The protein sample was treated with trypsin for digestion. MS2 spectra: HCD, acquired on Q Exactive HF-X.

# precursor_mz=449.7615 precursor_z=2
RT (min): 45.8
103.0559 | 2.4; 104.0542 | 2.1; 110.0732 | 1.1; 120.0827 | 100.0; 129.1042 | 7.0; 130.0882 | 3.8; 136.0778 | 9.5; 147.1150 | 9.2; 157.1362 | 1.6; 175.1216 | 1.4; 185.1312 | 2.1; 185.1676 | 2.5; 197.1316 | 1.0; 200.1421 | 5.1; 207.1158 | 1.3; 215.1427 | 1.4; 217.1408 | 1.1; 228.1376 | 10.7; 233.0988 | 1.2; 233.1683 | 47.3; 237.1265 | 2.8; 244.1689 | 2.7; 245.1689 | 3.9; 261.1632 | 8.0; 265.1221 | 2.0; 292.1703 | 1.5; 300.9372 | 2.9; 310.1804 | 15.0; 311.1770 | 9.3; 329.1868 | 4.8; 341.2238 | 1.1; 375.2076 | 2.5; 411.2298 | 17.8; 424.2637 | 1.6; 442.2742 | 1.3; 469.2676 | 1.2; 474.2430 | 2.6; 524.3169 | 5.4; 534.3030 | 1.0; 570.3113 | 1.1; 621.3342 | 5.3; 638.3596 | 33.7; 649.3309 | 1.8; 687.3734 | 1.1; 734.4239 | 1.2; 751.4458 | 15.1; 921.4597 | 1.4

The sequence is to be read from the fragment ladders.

Precursor at m/z 449.7615 and 2+, hence neutral mass 897.508 Da.

y ladder, read from the C-terminal end, beginning with water plus a proton (19.018):
y1 147.1150: +128.0972 = K
y2 310.1804: +163.0654 = Y
y3 411.2298: +101.0494 = T
y4 524.3169: +113.0871 = L/I
y5 638.3596: +114.0427 = N
y6 751.4458: +113.0862 = L/I
From the last y ion to the intact peptide (MH+): 147.07 = F

Here is the b series, read from the N-terminus and starting from a proton (1.007):
b2 261.1632: +260.1559 = possibly F + L/I (order not shown)
b3 375.2076: +114.0444 = N

matched_peptide = FLNITYK; calculated_mass = 897.496 Da. The ladders do not distinguish L from I.

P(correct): 0.99
Interpreted peaks: 120.0827 = imm F, 129.1042 = y1-H2O, 130.0882 = y1-NH3, 136.0778 = imm Y, 147.1150 = y1, 197.1316 = int IT-H2O, 200.1421 = int LN-CO, 215.1427 = int IT, 228.1376 = int LN, 233.1683 = a2, 237.1265 = int TY-CO, 261.1632 = b2, 265.1221 = int TY, 292.1703 = y2-H2O, 310.1804 = y2, 311.1770 = int NIT-H2O, 329.1868 = int NIT, 341.2238 = int LNI, 375.2076 = b3, 411.2298 = y3, 442.2742 = int LNIT, 524.3169 = y4, 621.3342 = y5-NH3, 638.3596 = y5, 734.4239 = y6-NH3, 751.4458 = y6